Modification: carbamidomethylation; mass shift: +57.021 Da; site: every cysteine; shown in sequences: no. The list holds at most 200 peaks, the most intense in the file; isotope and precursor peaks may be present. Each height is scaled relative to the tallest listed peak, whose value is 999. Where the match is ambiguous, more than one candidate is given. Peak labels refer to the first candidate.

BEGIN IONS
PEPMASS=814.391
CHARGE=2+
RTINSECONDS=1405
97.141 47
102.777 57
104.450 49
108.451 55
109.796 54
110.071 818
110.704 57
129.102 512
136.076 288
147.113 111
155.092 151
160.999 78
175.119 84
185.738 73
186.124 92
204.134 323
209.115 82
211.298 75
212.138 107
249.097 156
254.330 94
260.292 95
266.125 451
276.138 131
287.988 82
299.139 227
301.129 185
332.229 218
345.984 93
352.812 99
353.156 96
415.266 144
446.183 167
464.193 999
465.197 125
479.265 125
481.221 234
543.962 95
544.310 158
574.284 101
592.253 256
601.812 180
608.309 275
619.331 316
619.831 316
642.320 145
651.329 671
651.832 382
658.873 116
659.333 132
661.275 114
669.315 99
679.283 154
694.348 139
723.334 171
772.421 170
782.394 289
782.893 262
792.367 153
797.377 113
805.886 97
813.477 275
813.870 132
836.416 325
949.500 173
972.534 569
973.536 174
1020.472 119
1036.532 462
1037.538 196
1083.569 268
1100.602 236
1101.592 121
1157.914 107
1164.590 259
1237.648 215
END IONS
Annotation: b3 (464.19) | Imm-H (110.07) | y11(2+) (651.33) | y9-CH4SO (972.53) | y1-H2O (129.10) | y9 (1036.53) | int. HQ (266.13) | y11(2+) isotope (651.83) | y7 (836.42) | y2 (204.13) | y11-CH4SO(2+) isotope (619.83) | y11-CH4SO(2+) (619.33) | prec-CH4SO(2+) (782.39) | Imm-Y (136.08) | y5 (608.31) | prec-CH4SO(2+) isotope (782.89) | y10 (1164.59) | b4 (592.25) | a2 (299.14) | y3 (332.23) | y11-CH4SO (1237.65) | y9 isotope (1037.54) | int. YH (301.13) | y9-CH4SO isotope (973.54) | y8 (949.50) | y6 (723.33) | y7-CH4SO (772.42) | b3-H2O (446.18) | y5-CH4SO (544.31) | b5 (679.28) | b6 (792.37) | y11-H2O(2+) (642.32) | y4-CH4SO (415.27) | y6-CH4SO (659.33) | int. M[Oxidation]K (276.14) | b3 isotope (465.20) | y4 (479.27) | b8 (1020.47) | b5-H2O (661.28) | y1 (147.11) | y10-NH3(2+) (574.28) | prec-NH3(2+) (805.89) | int. HQS (353.16) | y2-H2O (186.12)
Rank 1: YYHQSILDEM[Oxidation]KGK (almost certain, 99%)
Formula: C72H110N18O23S | Calculated monoisotopic mass: 1626.7712 Da | Matched intensity: 76% | Backbone bonds with an ion: 11 of 12 | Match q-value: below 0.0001 | Protein: UDP-N-acetylglucosamine--N-acetylmuramyl-(pentapeptide) pyrophosphoryl-undecaprenol N-acetylglucosamine transferase (murG, A0A2D3L7Q5) | Taxon: Prevotella intermedia | Measured neutral mass: 1626.767 Da | Order not shown by the fragments: none

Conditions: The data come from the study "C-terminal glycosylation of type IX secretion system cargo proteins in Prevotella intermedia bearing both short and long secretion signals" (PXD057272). In terms of species, the sample is from Prevotella intermedia ATCC 25611 = DSM 20706. Proteins were subjected to digestion with trypsin. These spectra were measured on Orbitrap Fusion Lumos.